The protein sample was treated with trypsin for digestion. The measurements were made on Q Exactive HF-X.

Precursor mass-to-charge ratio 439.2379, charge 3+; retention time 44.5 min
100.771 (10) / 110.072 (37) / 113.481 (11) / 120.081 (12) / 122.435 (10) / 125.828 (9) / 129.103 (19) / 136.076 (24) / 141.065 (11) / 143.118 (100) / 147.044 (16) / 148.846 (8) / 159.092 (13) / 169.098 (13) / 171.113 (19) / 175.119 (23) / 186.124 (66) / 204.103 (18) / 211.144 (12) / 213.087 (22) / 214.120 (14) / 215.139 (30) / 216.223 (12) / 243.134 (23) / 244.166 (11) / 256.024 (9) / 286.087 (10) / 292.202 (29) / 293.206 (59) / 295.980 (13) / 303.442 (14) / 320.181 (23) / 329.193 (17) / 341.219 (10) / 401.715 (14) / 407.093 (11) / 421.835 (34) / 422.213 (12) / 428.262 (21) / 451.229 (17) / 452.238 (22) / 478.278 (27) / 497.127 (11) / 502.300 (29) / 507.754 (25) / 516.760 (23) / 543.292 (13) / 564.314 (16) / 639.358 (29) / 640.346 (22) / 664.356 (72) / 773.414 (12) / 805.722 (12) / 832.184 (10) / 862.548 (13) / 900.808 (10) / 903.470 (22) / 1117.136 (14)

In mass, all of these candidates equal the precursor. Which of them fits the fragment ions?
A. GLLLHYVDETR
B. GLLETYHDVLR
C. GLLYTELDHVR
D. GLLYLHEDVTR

GLLETYHDVLR, choice B.

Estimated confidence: near certain, 99%
Peak labels:
175.119 → y1
502.300 → y4
639.358 → y5
320.181 → y5^2
401.715 → y6^2
903.470 → y7
452.238 → y7^2
516.760 → y8^2
171.113 → b2
507.754 → y8-H2O^2
143.118 → a2
110.072 → imm H
136.076 → imm Y